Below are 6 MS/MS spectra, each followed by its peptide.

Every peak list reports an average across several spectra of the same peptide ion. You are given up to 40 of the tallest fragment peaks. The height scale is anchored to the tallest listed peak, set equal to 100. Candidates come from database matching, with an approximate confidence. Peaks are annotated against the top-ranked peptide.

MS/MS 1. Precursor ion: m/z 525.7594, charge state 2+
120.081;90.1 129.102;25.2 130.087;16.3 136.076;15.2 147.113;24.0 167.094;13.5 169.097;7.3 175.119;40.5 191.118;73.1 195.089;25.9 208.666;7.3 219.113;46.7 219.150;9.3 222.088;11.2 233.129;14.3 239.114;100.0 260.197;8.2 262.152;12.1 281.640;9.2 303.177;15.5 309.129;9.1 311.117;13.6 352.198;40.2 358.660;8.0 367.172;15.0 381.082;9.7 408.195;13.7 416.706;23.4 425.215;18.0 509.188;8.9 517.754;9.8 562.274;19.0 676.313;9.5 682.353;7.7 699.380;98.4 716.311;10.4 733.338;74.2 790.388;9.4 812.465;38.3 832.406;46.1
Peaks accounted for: y1 +R (175.119), y2 +S (262.152), y3 +Y (425.215), y4 +H (562.274), y4^2 (281.640), y5 +N (676.313), y6 +G (733.338), y6^2 (367.172), y7 +V (832.406), y7^2 (416.706), b2 +AF (219.113), y6-NH3 (716.311), y6-NH3^2 (358.660), a2 (191.118), internal-GNH (309.129), internal-VGNH (408.195), immonium F (120.081), immonium Y (136.076)
Candidates: {"AFVGNHYSR": 0.99}
Explained intensity: 51%
Residues the ladder does not order: A1-F2

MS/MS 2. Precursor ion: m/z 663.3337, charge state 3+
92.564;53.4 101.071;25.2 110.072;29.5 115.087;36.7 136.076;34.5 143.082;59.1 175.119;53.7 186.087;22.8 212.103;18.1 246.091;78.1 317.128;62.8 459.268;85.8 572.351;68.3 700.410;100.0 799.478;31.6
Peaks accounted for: y1 +R (175.119), y4 +GQV (459.268), y5 +L (572.351), y6 +Q (700.410), y7 +V (799.478), b2 +AA (143.082), b3 +C (246.091), b4 +A (317.128), a2 (115.087), internal-GQ (186.087), immonium Q (101.071)
Candidates: {"AACAVDAGSVDQTVQLGQVR": 0.90}
Explained intensity: 82%
Residues the ladder does not order: V5-T13, G17-V19

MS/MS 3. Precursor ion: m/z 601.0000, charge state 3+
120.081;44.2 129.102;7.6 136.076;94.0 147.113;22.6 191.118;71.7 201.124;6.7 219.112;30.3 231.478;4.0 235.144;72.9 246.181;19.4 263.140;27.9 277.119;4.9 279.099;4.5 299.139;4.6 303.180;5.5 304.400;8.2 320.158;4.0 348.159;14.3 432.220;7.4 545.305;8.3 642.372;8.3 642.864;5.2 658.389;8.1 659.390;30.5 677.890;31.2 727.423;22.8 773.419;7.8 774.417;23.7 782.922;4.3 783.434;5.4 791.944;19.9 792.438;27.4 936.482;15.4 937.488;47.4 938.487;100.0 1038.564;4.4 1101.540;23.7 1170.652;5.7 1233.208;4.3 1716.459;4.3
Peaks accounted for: y1 +K (147.113), y2 +V (246.181), y10 (1170.652), y11^2 +L (642.372), y12^2 +A (677.890), y13^2 +V (727.423), y14^2 +E (791.944), b2 +AF (219.112), b3 +E (348.159), y1-H2O (129.102), y14-NH3^2 (783.434), a2 (191.118), a3 (320.158), immonium F (120.081), y11^2 13C (642.864), y14^2 13C (792.438)
Candidates: {"AFEVALENVRPTVEVK": 0.90}
Explained intensity: 39%
Residues the ladder does not order: A1-F2, E7-E14

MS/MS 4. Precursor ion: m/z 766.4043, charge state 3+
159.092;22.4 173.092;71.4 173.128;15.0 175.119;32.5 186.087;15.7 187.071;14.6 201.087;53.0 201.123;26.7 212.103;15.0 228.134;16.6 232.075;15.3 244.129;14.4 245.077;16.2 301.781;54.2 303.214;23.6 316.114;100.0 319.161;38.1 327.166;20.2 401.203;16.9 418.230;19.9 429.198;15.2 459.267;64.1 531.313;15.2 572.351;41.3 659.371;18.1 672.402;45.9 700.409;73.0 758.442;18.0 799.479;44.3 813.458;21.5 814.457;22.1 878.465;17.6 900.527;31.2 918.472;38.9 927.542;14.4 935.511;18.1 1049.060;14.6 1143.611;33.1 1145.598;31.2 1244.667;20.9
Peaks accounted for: y3 +GDK (319.161), y4 +V (418.230), y5 +L (531.313), y6 +Q (659.371), y7 +V (758.442), y15^2 (878.465), y18^2 +DLL (1049.060), b2 +AE (201.087), b3 +D (316.114), b4 +L (429.198), y2-H2O (244.129), y4-NH3 (401.203), a2 (173.092)
Candidates: {"AEDLLEQDRIDQLVQLVGDK": 0.90}
Explained intensity: 34%
Residues the ladder does not order: A1-E2, E6-L13, G18-K20

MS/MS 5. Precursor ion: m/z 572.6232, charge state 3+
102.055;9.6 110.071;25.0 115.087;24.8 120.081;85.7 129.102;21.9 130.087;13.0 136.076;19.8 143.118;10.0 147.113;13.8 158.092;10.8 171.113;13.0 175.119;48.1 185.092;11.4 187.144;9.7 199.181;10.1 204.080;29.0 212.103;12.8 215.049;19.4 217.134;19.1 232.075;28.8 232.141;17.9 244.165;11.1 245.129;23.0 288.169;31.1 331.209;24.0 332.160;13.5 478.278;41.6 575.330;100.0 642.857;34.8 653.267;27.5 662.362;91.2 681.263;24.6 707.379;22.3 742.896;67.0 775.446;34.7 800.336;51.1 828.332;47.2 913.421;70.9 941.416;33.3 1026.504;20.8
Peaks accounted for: y1 +R (175.119), y2 +G (232.141), y3 +V (331.209), y4 +F (478.278), y5 +P (575.330), y5^2 (288.169), y6 +S (662.362), y7 +I (775.446), y13^2 (707.379), y14^2 +A (742.896), b2 +AC(cam) (232.075), b7 (681.263), b8 +F (828.332), b9 +L (941.416), y1-NH3 (158.092), a2 (204.080), a7 (653.267), a8 (800.336), a9 (913.421), internal-SP (185.092), internal-PF-CO (217.134), internal-PF (245.129), internal-SPF (332.160), immonium F (120.081)
Candidates: {"AC(cam)AEAGVFLISPFVGR with a sodium ion in place of a proton (+21.982 Da); the site is not settled": 0.99}

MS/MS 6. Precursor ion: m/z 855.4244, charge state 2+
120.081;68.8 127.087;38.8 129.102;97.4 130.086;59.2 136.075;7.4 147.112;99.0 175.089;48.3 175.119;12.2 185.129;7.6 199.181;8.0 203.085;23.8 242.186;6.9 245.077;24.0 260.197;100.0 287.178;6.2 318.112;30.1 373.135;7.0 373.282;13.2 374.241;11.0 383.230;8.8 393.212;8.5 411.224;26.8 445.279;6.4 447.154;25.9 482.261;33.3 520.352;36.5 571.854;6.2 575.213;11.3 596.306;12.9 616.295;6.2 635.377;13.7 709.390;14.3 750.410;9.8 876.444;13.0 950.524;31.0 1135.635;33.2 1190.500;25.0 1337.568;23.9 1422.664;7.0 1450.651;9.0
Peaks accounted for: y1 +K (147.112), y2 +I (260.197), y3 +L (373.282), y4 +F (520.352), y5 +D (635.377), y6 +D (750.410), y8 +SL (950.524), y10 +GK (1135.635), b2 +AM (203.085), b3 +D (318.112), b4 +E (447.154), b5 +Q (575.213), b11 (1190.500), b12 +F (1337.568), b13 +L (1450.651), y1-H2O (129.102), y1-NH3 (130.086), y2-H2O (242.186), a2 (175.089), a13 (1422.664), internal-DE (245.077), internal-DEQ (373.135), internal-FLI (374.241), immonium F (120.081)
Candidates: {"AMDEQGKSLDDFLIK": 0.99}
Explained intensity: 79%
Residues the ladder does not order: A1-M2, G6-K7, S8-L9

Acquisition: Sample from Escherichia coli. Fragmentation method: HCD.